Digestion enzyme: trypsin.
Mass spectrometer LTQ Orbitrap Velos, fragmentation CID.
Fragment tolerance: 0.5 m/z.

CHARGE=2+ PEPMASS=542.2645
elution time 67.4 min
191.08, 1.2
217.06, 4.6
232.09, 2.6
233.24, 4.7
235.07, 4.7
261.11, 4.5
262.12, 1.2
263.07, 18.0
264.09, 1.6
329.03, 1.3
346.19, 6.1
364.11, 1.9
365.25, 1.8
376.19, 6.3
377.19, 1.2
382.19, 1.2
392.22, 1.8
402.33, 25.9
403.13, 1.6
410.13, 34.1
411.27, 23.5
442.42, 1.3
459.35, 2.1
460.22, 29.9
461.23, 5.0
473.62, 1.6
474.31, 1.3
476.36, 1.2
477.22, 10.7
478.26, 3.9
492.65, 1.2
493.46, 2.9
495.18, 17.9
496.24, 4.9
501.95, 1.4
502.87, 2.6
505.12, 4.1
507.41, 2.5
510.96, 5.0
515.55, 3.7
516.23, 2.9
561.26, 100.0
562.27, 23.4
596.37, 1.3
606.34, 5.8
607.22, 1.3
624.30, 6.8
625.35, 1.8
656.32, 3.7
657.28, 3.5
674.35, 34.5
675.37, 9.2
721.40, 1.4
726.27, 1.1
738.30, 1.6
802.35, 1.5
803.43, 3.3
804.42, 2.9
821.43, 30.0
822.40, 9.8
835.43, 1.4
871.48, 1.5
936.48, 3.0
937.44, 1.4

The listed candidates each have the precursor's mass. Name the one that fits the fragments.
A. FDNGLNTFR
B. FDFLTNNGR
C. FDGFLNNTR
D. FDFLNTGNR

B (FDFLTNNGR). Matched b and y ions by option: 5 for A, 12 for B, 4 for C and 9 for D.

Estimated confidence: secure, 99%
Annotation:
| m/z | ion |
|---|---|
| 232.09 | y2 |
| 346.19 | y3 |
| 460.22 | y4 |
| 561.26 | y5 |
| 674.35 | y6 |
| 821.43 | y7 |
| 936.48 | y8 |
| 263.07 | b2 |
| 410.13 | b3 |
| 624.30 | b5 |
| 656.32 | y6-H2O |
| 803.43 | y7-H2O |
| 402.33 | y7-H2O²⁺ |
| 606.34 | b5-H2O |
| 235.07 | a2 |
| 495.18 | a4 |
| 461.23 | y4 isotope |
| 562.27 | y5 isotope |
| 607.22 | b5-H2O isotope |
| 625.35 | b5 isotope |
| 675.37 | y6 isotope |
| 822.40 | y7 isotope |
| 937.44 | y8 isotope |